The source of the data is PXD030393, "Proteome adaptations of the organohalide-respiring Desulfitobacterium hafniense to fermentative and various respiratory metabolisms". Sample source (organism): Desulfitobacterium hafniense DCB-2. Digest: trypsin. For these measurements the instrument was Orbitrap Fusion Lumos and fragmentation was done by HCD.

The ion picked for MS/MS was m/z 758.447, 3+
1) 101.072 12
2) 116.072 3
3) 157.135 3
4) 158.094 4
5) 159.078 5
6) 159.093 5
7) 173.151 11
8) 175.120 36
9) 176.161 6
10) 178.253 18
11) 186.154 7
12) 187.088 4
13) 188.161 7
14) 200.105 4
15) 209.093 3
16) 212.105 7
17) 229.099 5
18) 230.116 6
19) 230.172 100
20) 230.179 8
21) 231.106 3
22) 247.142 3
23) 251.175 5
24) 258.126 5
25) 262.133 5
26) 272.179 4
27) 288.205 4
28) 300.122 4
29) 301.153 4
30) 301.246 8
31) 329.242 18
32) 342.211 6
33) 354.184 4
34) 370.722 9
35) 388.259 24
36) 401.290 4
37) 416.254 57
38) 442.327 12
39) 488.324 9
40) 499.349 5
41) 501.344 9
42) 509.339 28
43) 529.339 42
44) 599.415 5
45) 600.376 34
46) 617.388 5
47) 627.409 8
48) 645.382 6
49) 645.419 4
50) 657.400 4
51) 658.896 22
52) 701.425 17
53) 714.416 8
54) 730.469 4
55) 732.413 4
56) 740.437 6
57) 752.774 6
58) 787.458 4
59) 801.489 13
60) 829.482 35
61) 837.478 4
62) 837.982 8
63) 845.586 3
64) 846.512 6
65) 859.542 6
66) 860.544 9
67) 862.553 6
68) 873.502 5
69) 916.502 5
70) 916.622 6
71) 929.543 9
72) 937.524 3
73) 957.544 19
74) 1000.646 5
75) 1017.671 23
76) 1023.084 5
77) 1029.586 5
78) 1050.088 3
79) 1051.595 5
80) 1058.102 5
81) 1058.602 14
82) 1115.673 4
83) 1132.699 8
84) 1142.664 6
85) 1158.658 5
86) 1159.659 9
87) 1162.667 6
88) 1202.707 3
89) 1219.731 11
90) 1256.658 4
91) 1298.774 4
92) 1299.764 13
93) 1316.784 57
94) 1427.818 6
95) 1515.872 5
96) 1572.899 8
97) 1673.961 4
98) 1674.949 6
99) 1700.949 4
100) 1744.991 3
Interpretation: (+229.16)-WLATGAQPSDTAK(+229.16)SLLR (confidence 99%)
Modifications: a TMT 6/10/11-plex tag on the N-terminus and a TMT 6/10/11-plex tag on K13
Molecular formula: C96[13C]8H171N25[15N]2O29
Monoisotopic mass: 2272.2945 Da
Matched intensity: 70%
Bonds covered: 16 of 16
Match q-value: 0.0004
From protein: Small ribosomal subunit protein bS16 (rpsP, B8FRL6)
Precursor neutral mass: 2272.319 Da
Residues the ladder does not order: none
Peak identities: 101.072 (immonium Q), 158.094 (y1-NH3), 159.078 (int. TG), 159.093 (immonium W), 175.120 (y1), 200.105 (int. AQ), 212.105 (int. ATG-H2O), 230.116 (int. ATG), 230.172 (cleaved tag), 288.205 (y2), 300.122 (int. PSD), 301.153 (int. ATGA), 388.259 (a1), 401.290 (y3), 416.254 (b1), 488.324 (y4), 501.344 (a2), 509.339 (y7 2+), 529.339 (b2), 600.376 (b3), 617.388 (int. TAK(+229.16)S), 645.382 (int. DTAK(+229.16)), 658.896 (y10 2+), 701.425 (b4), 714.416 (y11-NH3 2+), 740.437 (b5-H2O), 752.774 (p-NH3 3+), 801.489 (a6), 829.482 (b6), 837.478 (y14 2+), 837.982 (y14 2+ M+1), 845.586 (y5), 916.622 (y6), 929.543 (y16 2+), 957.544 (b7), 1000.646 (y7-NH3), 1017.671 (y7), 1115.673 (y8-NH3), 1132.699 (y8), 1202.707 (y9-NH3), 1219.731 (y9), 1256.658 (b10), 1298.774 (y10-H2O), 1299.764 (y10-NH3), 1316.784 (y10), 1427.818 (y11-NH3), 1515.872 (y12), 1572.899 (y13), 1673.961 (y14), 1744.991 (y15)